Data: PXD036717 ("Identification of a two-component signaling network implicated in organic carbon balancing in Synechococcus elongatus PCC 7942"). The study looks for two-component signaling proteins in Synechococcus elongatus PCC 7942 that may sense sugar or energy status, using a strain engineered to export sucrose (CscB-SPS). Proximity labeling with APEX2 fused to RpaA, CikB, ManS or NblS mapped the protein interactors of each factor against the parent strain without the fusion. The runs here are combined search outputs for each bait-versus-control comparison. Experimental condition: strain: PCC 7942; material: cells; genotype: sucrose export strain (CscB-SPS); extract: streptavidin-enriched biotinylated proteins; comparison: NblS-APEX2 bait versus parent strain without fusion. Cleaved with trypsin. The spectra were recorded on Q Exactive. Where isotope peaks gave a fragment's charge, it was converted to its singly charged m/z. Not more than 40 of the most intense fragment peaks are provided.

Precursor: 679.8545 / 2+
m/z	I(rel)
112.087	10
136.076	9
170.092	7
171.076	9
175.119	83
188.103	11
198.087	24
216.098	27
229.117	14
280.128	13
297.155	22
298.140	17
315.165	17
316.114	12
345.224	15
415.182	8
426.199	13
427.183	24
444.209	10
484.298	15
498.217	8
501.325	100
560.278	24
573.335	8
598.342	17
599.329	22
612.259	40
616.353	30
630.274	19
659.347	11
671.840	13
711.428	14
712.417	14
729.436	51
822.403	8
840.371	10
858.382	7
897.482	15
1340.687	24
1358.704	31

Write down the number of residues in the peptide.
The peptide has 12 residues.

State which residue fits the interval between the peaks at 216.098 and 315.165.
The spacing comes out at 99.067. That corresponds to valine (V), residue mass 99.068.

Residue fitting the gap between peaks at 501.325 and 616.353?
The distance between the peaks is 115.028, which fits the residue mass of asparagine (N) with deamidation, 115.027.

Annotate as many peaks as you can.
| m/z | ion |
|---|---|
| 112.087 | immonium R-NH3 |
| 175.119 | y1 |
| 188.103 | a2 |
| 198.087 | b2-H2O |
| 216.098 | b2 |
| 229.117 | int. VE |
| 297.155 | b3-H2O |
| 298.140 | b3-NH3 |
| 315.165 | b3 |
| 316.114 | int. EAD |
| 415.182 | int. VEAD |
| 426.199 | b4-H2O |
| 427.183 | b4-NH3 |
| 444.209 | b4 |
| 484.298 | y4-NH3 |
| 498.217 | b5-NH3 |
| 501.325 | y4 |
| 599.329 | y5-NH3 |
| 612.259 | b6-H2O |
| 616.353 | y5 |
| 630.274 | b6 |
| 712.417 | y6-NH3 |
| 729.436 | y6 |
| 840.371 | b8-H2O |
| 858.382 | b8 |
| 897.482 | y8-H2O |
| 1358.704 | precursor |

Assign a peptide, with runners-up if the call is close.
QSVEADIN(deam)GLRR (99%)

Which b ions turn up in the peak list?
b2, b3, b4, b6 and b8.

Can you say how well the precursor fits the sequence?
The error is -0.4 ppm, given a calculated m/z of 679.8548.

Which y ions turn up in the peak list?
y1, y4, y5 and y6.

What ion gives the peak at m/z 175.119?
Peak at m/z 175.119, assigned y1: the last residue (R), charge 1+.